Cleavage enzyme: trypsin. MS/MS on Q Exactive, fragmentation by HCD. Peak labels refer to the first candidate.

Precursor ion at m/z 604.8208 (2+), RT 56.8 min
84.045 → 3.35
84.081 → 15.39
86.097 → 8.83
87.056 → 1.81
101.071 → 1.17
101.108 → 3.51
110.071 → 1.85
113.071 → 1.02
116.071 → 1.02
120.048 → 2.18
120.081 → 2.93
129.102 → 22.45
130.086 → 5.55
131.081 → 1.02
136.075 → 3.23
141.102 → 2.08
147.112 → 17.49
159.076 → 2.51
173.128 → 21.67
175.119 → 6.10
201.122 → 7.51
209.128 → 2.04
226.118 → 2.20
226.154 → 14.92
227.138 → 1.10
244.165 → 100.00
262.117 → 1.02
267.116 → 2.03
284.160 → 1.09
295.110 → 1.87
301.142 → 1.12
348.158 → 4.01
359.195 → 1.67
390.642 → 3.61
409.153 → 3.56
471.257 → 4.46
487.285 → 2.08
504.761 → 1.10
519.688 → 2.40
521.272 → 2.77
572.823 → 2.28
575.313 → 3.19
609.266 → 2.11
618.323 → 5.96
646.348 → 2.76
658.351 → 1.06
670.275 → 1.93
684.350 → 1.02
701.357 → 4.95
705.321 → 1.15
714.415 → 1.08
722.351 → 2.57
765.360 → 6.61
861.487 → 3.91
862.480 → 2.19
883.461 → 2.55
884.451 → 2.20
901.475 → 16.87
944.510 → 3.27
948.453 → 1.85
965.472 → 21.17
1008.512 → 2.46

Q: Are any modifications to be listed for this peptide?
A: Yes, report oxidation on M3.

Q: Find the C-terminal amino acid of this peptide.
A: Lysine (K)

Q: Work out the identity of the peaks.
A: y2 = 244.165 | y1-H2O = 129.102 | a2 = 173.128 | b8 = 965.472 | y1 = 147.112 | b8-CH4SO = 901.475 | Imm-K-NH3 = 84.081 | y2-H2O = 226.154 | Imm-L/I = 86.097 | b2 = 201.122 | y1-NH3 = 130.086 | int. NLKD = 471.257 | b3 = 348.158 | y7 = 861.487 | int. M[+15.9949]FN = 409.153 | Imm-K = 101.108 | y8-CH4SO = 944.510 | Imm-F = 120.081 | b6 = 722.351 | y8 = 1008.512 | p-CH4SO(2+) = 572.823 | b5 = 609.266 | y4 = 487.285 | int. M[+15.9949]F-CO = 267.116 | int. M[+15.9949]F = 295.110 | b8-NH3 = 948.453 | Imm-N = 87.056 | y3 = 359.195 | b6-NH3 = 705.321 | y8(2+) = 504.761 | y2-NH3 = 227.138 | b3-CH4SO = 284.160 | y6 = 714.415 | b6-CH4SO = 658.351 | int. FN = 262.117

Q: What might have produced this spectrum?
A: SLM[+15.9949]FNLKDPK, good, 95% or SIM[+15.9949]FNLKDPK, speculative, 5%

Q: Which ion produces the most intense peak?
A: The ion at m/z 244.165 is y2, corresponding to the last 2 residues (PK), charge 1+.

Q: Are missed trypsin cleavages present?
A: Missed cleavages: 1; C-terminal to K7.

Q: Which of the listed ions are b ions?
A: b2, b3, b5, b6 and b8.